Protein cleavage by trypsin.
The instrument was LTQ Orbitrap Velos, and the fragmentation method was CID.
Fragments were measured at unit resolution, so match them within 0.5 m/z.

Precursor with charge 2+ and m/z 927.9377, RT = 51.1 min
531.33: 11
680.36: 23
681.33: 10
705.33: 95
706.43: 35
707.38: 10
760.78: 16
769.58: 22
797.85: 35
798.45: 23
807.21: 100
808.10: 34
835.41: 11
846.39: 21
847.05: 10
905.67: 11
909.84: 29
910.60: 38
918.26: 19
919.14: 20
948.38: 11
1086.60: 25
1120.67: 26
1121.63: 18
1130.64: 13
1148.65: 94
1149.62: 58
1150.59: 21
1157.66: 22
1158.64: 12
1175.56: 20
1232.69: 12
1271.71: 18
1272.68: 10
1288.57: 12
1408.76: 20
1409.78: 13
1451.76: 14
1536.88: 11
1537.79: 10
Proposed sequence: YPGEHNAGSFDLYSLGK
P(correct): 99%
Chemical formula: C84H119N21O27
Share of listed intensity explained: 37%
Bonds covered: 9 of 16
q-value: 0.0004
Measured neutral mass: 1853.861 Da
Residues whose order the peaks leave open: Y1-P2, G8-D11, S14-K17
Peak labels:
mz,ion
705.33,y(13)(2+)
797.85,y(15)(2+)
1086.60,y(10)
680.36,b(6)-18
1157.66,y(11)
769.58,y(14)(2+) or b(7)
919.14,precursor-18(2+)
1408.76,y(13)
1175.56,b(11)
1271.71,y(12)
1451.76,b(13)
1409.78,y(13) iso1
1158.64,y(11) iso1
1288.57,b(12)
1272.68,y(12) iso1
1537.79,y(14)